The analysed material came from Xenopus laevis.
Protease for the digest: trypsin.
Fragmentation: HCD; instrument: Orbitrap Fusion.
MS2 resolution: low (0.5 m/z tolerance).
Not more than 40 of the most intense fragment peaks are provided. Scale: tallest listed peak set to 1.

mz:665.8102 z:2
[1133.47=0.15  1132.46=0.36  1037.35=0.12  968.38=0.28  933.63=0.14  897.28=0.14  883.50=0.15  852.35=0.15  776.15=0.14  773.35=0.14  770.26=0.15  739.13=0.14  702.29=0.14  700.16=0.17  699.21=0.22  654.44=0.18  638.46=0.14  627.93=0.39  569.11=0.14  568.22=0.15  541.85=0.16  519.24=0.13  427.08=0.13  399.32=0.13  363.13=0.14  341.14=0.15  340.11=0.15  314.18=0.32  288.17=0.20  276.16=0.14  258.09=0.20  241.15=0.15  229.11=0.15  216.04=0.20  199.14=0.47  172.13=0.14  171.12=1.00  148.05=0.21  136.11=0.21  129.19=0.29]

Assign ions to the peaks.
148.05 y1 +E, 276.16 y2 +Q, 363.13 y3 +S, 702.29 y6 +HMA, 773.35 y7 +A, 1132.46 y10 +DLM, 199.14 b2 +VV, 314.18 b3 +D, 897.28 b8, 968.38 b9 +A, 258.09 y2-H2O, 171.12 a2, 399.32 a4, 1133.47 y10 isotope

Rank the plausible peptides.
VVDLMAHMASQE
Est. probability: 0.99
Also possible: none close

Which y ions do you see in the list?
y1, y2, y3, y6, y7 and y10.

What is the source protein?
Glyceraldehyde-3-phosphate dehydrogenase (gapdh.L, Q8AY70), residues 322 to 333.

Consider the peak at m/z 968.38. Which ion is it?
The ion at m/z 968.38 is b9, corresponding to the first 9 residues (VVDLMAHMA), charge 1+.